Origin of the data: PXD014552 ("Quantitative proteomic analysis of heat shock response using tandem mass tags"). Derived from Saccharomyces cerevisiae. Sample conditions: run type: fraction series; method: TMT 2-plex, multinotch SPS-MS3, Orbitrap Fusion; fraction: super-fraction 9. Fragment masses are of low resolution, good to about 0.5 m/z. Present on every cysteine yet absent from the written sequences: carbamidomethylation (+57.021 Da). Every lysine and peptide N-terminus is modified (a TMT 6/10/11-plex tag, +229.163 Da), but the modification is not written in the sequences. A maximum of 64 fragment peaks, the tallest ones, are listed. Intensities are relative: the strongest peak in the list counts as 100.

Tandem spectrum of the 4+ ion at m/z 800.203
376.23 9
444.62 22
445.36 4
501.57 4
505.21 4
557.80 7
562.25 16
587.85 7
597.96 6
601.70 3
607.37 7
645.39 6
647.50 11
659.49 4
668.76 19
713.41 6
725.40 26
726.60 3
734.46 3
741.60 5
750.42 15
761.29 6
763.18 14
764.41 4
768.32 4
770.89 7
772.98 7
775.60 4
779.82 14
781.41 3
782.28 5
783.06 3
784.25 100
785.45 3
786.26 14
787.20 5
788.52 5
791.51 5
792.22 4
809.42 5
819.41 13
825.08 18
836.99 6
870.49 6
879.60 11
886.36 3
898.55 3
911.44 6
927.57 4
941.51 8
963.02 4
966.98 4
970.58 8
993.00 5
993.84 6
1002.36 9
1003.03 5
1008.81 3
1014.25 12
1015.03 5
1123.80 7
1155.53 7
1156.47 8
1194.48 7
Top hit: GKEDLLVTKNM[+15.9949]APGESVYGEK, probability 99%
Formula: C130[13C]16H241N29[15N]4O43S
Theoretical neutral mass: 3196.7825 Da
Protein: rRNA 2'-O-methyltransferase fibrillarin (NOP1, P15646)
Residues: 101-121
Organism: Saccharomyces cerevisiae
Precursor neutral mass: 3196.783 Da
Order taken from the database: G1-D4, L5-V7, T8-A12, P13-E15, S16-V17
Interpreted peaks:
376.23 → y1
505.21 → y2
562.25 → y3
725.40 → y4
911.44 → y6
1194.48 → y9
993.00 → y14²⁺
444.62 → b4²⁺
1002.36 → b12²⁺
668.76 → b12³⁺
763.18 → b15³⁺
825.08 → b17³⁺
879.60 → b18³⁺
870.49 → b4-H2O